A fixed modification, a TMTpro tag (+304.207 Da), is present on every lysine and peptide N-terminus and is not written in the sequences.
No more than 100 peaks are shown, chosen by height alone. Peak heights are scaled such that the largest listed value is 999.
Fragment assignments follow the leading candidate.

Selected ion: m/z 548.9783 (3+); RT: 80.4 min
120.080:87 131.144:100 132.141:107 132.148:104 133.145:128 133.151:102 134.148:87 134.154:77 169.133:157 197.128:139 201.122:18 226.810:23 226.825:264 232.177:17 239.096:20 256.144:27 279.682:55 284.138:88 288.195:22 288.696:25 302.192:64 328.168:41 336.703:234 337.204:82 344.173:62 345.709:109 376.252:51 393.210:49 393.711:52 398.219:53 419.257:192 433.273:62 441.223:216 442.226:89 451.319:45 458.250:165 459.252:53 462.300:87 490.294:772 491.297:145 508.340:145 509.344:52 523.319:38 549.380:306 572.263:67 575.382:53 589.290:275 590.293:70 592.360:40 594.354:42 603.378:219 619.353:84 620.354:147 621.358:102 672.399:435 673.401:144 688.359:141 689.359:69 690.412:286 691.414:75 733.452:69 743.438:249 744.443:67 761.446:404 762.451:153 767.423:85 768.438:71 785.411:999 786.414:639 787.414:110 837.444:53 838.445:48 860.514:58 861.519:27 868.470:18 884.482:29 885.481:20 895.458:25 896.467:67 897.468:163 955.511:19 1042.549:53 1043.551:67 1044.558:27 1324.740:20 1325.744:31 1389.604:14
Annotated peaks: y3 (458.250), y4 (589.290), y5 (688.359), y6 (785.411), y6 2+ (393.210), y7 (884.482), y8 (955.511), y9 (1042.549), b1 (419.257), b2 (490.294), b3 (603.378), b4 (690.412), b5 (761.446), b6 (860.514), y2-NH3 (344.173), y3-NH3 (441.223), y4-NH3 (572.263), b4-H2O (672.399), b5-H2O (743.438), a2 (462.300), a3 (575.382), a5 (733.452), internal-VP-CO (169.133), internal-VP (197.128), internal-IS (201.122), internal-PW-CO (256.144), internal-PW (284.138), internal-PVM (328.168), reporter ion (131.144), reporter ion (132.141), reporter ion (132.148), reporter ion (133.145), reporter ion (133.151), reporter ion (134.148), reporter ion (134.154), y3-NH3 13C (442.226), y3 13C (459.252), b2 13C (491.297), y4 13C (590.293), b4-H2O 13C (673.401), y5 13C (689.359), b4 13C (691.414), b5-H2O 13C (744.443), b5 13C (762.451), y6 13C (786.414), y6 13C2 (787.414), b6 13C (861.519), y7 13C (885.481), y9 13C (1043.551), y9 13C2 (1044.558)
Best hit: NAISAVPVMPWR
Chance of being right: 0.99
Modifications: only the fixed ones | Molecular formula: C69[13C]7H122N18[15N]2O18S | Calculated monoisotopic mass: 1643.9142 Da | Explained intensity: 74% | Bond coverage: 9 of 11 | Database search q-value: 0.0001 | Neutral mass: 1643.913 Da

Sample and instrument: The digesting enzyme was trypsin. Spectrometer: Orbitrap Fusion Lumos.